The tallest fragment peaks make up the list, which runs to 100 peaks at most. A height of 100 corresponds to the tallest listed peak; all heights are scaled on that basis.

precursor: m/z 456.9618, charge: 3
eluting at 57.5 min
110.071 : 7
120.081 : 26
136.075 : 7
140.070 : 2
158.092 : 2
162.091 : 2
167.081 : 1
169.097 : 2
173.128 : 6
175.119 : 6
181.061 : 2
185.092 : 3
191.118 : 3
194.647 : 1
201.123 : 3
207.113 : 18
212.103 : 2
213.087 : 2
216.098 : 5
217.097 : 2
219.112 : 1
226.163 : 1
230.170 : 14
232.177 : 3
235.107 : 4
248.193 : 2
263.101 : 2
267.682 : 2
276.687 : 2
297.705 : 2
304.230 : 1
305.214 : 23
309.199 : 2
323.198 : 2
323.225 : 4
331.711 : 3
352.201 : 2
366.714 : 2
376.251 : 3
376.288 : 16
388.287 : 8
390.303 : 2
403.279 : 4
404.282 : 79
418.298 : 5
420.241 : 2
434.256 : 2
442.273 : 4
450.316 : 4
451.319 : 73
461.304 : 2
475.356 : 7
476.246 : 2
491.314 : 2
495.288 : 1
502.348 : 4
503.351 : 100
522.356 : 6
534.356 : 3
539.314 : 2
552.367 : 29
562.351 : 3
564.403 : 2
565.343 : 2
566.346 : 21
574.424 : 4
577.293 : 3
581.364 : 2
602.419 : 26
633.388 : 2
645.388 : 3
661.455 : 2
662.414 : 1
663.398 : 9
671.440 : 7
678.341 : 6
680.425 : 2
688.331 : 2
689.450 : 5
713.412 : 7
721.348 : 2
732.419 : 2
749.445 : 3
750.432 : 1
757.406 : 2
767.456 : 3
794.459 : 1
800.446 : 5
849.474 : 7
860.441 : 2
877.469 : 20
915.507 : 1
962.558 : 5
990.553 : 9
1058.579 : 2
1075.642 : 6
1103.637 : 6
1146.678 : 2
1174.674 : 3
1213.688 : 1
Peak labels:
y1 +K(+304.21) 451.319
y1++ 226.163
y2 +T 552.367
y2++ 276.687
y3 +Q 680.425
y4 +S 767.456
b1 +(+304.21)-V 404.282
b2 +V 503.351
b3 +V 602.419
b4 +S 689.450
y2-H2O 534.356
y2-H2O++ 267.682
y3-H2O 662.414
y3-NH3 663.398
y3-H2O++ 331.711
y4-H2O 749.445
y4-NH3 750.432
b4-H2O 671.440
a1 376.288
a2 475.356
a3 574.424
a4 661.455
int. SQ 216.098
intact tag 305.214
Best hit: (+304.21)-VVVSQTK(+304.21)
Estimated confidence: 0.95
Molecular formula: C49[13C]14H111N11[15N]4O17
Monoisotopic mass: 1367.8633 Da
Mass error: +0.2 ppm
Protein match: Nucleolin (Ncl, P09405)
Position in protein: 64-70
Species: Mus musculus
Order not shown by the fragments: none

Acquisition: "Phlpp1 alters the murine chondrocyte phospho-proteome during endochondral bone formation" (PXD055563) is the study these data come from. The origin of the sample is Mus musculus. The sample: material: chondrocytes; extract: total protein (unenriched); fraction: 02. Proteins were digested with trypsin. Mass spectrometer used: Orbitrap Fusion Lumos.